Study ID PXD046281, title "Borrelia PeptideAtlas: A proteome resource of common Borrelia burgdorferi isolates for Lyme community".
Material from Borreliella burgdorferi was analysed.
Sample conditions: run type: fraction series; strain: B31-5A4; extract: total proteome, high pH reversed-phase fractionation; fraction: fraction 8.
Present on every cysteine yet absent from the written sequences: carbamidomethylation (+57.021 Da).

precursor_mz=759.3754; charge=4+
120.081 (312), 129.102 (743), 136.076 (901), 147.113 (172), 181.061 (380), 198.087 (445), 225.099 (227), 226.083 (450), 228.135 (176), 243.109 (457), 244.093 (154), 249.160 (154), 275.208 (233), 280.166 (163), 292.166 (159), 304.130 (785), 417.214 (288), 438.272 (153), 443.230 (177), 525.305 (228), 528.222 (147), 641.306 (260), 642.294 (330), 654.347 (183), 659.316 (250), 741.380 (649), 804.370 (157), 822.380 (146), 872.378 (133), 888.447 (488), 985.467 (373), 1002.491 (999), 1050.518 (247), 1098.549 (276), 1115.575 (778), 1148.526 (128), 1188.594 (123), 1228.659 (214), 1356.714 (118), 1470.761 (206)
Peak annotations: -
Possible identities: no confident match